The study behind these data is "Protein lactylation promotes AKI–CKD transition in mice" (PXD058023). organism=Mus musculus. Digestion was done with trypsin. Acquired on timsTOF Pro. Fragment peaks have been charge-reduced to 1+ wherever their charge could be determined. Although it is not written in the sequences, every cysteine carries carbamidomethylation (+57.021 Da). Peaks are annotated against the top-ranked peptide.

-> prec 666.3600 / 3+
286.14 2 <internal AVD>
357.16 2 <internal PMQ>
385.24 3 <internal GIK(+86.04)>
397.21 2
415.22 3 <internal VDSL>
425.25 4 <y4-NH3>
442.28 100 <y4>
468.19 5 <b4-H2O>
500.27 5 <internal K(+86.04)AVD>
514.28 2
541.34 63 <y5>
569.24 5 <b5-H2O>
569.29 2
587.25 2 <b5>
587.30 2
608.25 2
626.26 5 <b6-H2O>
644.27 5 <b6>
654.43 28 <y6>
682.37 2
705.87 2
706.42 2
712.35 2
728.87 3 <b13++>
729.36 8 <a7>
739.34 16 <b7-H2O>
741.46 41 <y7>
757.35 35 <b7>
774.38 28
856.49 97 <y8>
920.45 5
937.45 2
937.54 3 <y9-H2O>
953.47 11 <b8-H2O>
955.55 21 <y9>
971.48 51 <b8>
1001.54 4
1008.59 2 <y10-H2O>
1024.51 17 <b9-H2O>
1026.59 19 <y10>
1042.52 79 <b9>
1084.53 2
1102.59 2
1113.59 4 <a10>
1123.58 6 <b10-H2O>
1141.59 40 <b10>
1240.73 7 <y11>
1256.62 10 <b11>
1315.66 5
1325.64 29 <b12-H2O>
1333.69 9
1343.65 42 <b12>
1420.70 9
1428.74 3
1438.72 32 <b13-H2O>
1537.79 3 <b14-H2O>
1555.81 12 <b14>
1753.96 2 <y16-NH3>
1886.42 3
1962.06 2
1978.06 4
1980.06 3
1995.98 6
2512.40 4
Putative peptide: EPMQTGIK(+86.04)AVDSLVPIGR - 0.70; alternatively EPMQTGLK(+86.04)AVDSLVPIGR - 0.20
The I/L forms fit the peaks equally well.
Neutral mass: 1996.058 Da